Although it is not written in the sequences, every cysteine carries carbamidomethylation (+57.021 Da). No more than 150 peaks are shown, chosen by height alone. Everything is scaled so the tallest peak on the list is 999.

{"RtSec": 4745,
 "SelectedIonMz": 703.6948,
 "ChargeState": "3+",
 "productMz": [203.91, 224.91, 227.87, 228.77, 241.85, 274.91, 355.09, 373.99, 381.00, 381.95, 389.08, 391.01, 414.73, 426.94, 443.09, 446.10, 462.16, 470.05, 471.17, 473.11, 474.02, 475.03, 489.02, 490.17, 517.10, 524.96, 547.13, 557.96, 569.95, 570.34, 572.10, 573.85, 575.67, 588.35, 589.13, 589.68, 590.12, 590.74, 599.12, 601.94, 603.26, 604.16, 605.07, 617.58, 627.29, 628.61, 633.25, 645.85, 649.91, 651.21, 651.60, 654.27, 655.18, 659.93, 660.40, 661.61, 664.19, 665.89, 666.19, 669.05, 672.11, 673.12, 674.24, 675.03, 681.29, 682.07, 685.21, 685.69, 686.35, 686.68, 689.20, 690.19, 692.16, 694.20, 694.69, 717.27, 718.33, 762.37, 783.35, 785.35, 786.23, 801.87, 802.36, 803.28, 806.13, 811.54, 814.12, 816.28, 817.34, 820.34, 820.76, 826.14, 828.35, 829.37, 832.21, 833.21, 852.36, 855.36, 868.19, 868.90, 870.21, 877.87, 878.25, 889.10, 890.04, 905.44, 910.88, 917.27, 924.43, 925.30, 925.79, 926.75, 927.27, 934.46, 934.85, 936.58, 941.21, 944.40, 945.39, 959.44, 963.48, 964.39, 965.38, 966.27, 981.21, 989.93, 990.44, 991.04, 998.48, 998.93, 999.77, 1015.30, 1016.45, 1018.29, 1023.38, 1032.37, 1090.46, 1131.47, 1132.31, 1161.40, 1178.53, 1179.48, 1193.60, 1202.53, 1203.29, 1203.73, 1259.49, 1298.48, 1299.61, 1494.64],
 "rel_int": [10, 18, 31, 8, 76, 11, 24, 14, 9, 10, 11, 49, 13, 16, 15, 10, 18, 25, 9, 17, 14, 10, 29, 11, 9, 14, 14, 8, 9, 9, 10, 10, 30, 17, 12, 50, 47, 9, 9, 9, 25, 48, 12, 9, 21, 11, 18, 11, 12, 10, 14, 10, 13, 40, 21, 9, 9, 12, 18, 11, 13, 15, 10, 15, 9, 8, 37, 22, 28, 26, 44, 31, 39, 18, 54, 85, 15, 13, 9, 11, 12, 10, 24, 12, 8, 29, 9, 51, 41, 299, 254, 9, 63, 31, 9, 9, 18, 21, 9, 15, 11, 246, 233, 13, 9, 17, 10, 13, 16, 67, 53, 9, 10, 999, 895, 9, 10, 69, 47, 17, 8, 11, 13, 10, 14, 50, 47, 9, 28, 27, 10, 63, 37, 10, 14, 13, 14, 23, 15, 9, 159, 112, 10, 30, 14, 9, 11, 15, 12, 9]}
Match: IQIDPMITHTMPLEDINK (likely) or IQIDPMITHTMPIEDINK (long shot)
Precursor neutral mass: 2108.063 Da
Annotation, assuming the first:
b3 355.09
y14²⁺ 820.34
y7 828.35
y7 13C 829.37
y15²⁺ 877.87
y16²⁺ 934.46
y17²⁺ 998.48

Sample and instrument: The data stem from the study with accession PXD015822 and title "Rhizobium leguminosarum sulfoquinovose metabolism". The sample derives from Rhizobium cf. leguminosarum. Recorded for this sample: material: whole cell lysate; treatment: sulfoquinovose. For digestion, trypsin was used. The instrument was LTQ Orbitrap Elite, and the fragmentation method was CID. Fragment masses are of low resolution, good to about 0.5 m/z.